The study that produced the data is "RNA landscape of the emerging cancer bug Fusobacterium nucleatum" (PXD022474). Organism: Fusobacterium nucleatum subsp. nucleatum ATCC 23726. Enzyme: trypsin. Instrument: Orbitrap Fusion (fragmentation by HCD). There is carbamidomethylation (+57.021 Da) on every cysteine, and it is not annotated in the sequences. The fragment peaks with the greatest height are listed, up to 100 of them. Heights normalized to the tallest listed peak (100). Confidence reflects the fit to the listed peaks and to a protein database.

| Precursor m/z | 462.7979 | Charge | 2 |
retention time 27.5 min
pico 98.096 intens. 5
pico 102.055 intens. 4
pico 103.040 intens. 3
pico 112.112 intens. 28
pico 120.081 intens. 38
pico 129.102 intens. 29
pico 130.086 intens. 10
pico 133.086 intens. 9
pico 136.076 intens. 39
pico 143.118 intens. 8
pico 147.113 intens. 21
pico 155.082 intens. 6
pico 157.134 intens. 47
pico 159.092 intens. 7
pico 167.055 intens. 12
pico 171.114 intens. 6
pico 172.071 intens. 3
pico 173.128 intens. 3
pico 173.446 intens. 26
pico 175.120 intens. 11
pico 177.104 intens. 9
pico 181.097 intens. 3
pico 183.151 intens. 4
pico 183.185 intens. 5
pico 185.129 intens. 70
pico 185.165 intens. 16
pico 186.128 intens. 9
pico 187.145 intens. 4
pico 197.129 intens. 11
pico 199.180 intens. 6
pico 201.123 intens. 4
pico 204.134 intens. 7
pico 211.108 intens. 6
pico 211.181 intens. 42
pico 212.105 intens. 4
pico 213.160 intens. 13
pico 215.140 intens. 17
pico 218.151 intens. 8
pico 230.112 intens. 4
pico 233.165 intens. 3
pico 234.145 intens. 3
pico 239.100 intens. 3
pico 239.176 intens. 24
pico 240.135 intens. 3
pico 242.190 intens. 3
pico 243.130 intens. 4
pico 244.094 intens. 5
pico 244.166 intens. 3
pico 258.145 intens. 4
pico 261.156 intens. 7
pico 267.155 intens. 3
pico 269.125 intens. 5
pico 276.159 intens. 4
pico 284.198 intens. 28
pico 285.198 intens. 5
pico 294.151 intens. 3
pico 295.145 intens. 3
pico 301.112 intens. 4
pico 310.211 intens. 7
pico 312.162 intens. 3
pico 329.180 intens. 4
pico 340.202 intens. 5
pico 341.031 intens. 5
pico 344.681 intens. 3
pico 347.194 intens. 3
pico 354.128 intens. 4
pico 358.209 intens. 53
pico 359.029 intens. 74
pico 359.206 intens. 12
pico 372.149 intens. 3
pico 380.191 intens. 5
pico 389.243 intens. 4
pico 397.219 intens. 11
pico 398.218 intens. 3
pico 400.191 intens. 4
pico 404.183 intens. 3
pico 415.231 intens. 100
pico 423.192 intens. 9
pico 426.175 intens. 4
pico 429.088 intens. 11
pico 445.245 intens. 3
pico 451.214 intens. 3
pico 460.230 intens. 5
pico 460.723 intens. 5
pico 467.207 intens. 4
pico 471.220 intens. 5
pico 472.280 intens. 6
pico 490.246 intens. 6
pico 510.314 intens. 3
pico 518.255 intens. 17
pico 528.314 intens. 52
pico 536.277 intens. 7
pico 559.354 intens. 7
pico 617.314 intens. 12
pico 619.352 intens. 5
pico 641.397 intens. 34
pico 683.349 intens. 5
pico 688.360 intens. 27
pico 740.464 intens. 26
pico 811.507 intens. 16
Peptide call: IAVLIGPGGK, 99%
Modifications: none | Chemical formula: C43H77N11O11 | Theoretical neutral mass: 923.5804 Da | Intensity explained: 41% | Backbone bonds with an ion: 9 of 9 | Observed mass: 923.581 Da | Residues the ladder does not order: none
Ion assignments: 129.102 -> y1-H2O, 130.086 -> y1-NH3, 147.113 -> y1, 157.134 -> a2, 185.129 -> b2, 204.134 -> y2, 212.105 -> internal-GPG, 261.156 -> y3, 269.125 -> internal-GPGG, 284.198 -> b3, 358.209 -> y4, 415.231 -> y5, 528.314 -> y6, 641.397 -> y7, 740.464 -> y8, 811.507 -> y9